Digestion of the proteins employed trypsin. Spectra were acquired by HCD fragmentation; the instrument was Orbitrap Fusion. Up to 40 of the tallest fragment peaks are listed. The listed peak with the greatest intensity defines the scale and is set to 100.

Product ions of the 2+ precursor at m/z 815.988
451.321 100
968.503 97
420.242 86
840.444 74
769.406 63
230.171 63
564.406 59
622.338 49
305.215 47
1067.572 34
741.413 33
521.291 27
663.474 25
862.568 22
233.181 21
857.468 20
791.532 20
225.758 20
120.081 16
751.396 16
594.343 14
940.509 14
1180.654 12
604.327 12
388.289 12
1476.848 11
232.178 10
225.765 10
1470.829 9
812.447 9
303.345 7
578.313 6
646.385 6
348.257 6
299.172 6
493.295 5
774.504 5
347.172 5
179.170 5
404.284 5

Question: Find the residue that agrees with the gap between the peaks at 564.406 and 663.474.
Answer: Spacing 99.068 -> valine (V), residue mass 99.068.

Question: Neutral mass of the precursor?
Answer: By the relation M = (m/z − 1.00728) × 2, M is 1629.961 Da.

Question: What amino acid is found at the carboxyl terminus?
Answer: K, lysine.

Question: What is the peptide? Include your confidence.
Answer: (+304.21)-DTTFAQVLK(+304.21)
Reliability: 0.99

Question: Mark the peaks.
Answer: 451.321 y1, 564.406 y2, 663.474 y3, 791.532 y4, 862.568 y5, 420.242 b1, 521.291 b2, 622.338 b3, 769.406 b4, 840.444 b5, 968.503 b6, 1067.572 b7, 1180.654 b8, 774.504 y4-NH3, 604.327 b3-H2O, 751.396 b4-H2O, 493.295 a2, 594.343 a3, 741.413 a4, 812.447 a5, 940.509 a6, 299.172 int AQV, 347.172 int FAQ, 120.081 imm. F, 305.215 tag ion

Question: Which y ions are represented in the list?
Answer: y1, y2, y3, y4 and y5.

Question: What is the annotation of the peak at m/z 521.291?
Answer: The peak at m/z 521.291 comes from b2, that is, the first 2 residues (DT), charge 1+.